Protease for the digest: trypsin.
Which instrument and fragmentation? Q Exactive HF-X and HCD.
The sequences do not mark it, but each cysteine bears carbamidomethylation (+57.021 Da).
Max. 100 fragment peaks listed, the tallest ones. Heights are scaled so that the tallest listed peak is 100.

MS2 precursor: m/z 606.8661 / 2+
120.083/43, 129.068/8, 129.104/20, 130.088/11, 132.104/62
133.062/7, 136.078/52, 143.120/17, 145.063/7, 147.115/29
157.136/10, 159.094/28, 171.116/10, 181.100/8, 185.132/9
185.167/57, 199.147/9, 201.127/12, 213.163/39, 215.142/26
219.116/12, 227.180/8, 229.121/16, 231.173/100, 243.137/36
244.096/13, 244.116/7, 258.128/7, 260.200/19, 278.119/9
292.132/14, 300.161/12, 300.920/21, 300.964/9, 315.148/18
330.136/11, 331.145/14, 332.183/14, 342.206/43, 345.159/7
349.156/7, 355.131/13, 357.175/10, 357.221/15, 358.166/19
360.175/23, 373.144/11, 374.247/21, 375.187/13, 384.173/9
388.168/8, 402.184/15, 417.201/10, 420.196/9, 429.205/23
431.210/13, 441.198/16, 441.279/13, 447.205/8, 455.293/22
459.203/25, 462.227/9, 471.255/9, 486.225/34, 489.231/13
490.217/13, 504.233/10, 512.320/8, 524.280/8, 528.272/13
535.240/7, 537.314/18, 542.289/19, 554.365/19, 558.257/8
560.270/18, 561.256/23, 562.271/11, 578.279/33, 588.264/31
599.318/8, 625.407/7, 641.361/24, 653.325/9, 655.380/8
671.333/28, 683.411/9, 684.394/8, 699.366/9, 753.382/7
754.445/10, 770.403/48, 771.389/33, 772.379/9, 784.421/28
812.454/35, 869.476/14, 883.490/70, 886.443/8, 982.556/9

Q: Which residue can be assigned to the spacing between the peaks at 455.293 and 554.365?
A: With a residue mass of 99.068, valine (V) matches the gap of 99.072.

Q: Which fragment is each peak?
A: 132.104 = y1 +I, 231.173 = y2 +V, 213.163 = b2 +LV, 342.206 = b3 +E, 455.293 = b4 +I, 554.365 = b5 +V, 683.411 = b6 +E, 812.454 = b7 +E, 883.490 = b8 +A, 982.556 = b9 +V, 512.320 = y5-H2O, 641.361 = y6-H2O, 185.167 = a2, 300.161 = int EAV, 330.136 = int EEA, 358.166 = int VEE, 429.205 = int VEEA, 441.279 = int VEIV, 471.255 = int EIVE

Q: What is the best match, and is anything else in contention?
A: LVEIVEEAVVI
P(correct): 0.99

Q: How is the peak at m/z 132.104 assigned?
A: That peak, m/z 132.104, is y1: the last residue (I), charge 1+.